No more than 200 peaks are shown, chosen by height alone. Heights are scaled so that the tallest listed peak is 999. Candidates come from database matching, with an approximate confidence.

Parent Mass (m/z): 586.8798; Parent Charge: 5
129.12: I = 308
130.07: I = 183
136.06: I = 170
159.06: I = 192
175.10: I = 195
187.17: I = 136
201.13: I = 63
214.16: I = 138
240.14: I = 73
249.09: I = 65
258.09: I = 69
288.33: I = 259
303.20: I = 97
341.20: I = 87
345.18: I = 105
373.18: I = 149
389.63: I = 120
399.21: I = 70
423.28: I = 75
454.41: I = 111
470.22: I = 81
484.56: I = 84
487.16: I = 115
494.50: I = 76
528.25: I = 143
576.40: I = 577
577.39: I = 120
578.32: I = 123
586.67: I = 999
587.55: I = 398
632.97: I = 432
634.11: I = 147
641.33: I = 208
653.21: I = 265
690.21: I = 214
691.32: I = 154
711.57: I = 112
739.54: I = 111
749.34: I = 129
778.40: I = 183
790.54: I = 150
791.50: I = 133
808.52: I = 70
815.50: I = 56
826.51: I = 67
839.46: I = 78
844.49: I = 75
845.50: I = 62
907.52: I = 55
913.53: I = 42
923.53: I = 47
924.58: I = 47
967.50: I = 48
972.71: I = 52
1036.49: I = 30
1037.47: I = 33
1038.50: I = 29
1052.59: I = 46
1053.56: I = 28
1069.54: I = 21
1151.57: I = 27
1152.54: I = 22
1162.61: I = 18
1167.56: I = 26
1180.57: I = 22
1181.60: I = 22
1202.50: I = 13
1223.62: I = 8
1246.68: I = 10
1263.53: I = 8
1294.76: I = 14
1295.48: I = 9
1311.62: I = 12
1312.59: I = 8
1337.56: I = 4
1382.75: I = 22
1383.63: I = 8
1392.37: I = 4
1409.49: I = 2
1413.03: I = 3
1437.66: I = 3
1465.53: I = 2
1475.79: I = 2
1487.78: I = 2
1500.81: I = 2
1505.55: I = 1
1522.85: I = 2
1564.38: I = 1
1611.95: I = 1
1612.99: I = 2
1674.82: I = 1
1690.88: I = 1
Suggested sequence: WWNPPQEKTIEEQLDEEHLESHR
Est. probability: 99%
Other possibilities: none
Formula: C129H188N36O43
Theoretical neutral mass: 2929.3631 Da
Organism: Mus musculus
Peak labels:
159.06 → immonium W
175.10 → y(1)
187.17 → b(2)++
341.20 → b(5)++
345.18 → a(2)
373.18 → b(2)
389.63 → y(6)++
399.21 → y(3)
454.41 → y(7)++
470.22 → b(3)-NH3
487.16 → b(3)
528.25 → y(4)
576.40 → y(9)++
632.97 → y(10)++
641.33 → y(5)
778.40 → y(6)
815.50 → y(20)+++
907.52 → y(7)
1036.49 → y(8)
1052.59 → y(17)-H2O++
1151.57 → y(9)
1152.54 → y(9) isotope
1167.56 → b(9)
1202.50 → b(19)++

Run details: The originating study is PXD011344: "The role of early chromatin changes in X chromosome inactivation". Sample organism: Mus musculus. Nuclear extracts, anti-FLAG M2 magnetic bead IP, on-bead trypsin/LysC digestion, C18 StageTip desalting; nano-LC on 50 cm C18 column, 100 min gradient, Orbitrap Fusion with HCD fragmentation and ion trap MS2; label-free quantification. Experimental condition: strain: TX1072 female embryonic stem cell line or derived clone; material: embryonic stem cell nuclear extract; extract: anti-FLAG immunoprecipitation, on-bead digest. Digest: trypsin. Fragment spectra were generated by HCD and measured on Orbitrap Fusion. Fragment masses are of low resolution, good to about 0.5 m/z.